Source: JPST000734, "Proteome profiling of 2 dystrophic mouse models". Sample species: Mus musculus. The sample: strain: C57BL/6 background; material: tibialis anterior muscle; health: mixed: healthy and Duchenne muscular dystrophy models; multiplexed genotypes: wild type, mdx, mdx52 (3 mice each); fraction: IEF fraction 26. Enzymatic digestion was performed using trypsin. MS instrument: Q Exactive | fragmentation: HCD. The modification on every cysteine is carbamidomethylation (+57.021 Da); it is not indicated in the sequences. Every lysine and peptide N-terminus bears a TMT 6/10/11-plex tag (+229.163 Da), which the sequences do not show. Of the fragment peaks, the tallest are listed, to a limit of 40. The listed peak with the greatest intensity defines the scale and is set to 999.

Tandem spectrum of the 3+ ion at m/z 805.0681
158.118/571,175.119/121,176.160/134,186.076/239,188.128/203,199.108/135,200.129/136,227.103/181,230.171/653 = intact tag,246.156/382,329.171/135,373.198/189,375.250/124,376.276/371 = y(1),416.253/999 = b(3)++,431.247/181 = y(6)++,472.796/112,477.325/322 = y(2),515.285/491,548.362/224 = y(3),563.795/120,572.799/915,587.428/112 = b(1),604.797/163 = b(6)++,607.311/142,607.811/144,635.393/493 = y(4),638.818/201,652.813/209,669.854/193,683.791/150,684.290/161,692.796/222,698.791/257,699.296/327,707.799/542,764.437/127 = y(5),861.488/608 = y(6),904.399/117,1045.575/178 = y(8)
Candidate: KEDM[+15.9949]DDCPSPESATK
Estimated probability: 0.99
PTMs: oxidation on M4
Calculated mass: 2412.1757 Da
Share of listed intensity explained: 39%
Backbone bonds with an ion: 10 of 14
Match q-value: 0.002
Source protein: Transforming, acidic coiled-coil containing protein 2 (Tacc2, E9Q8T1)
Location: 219-233
Protein's organism: Mus musculus
Order not shown by the fragments: E2-D3, M4-D6, P8-S9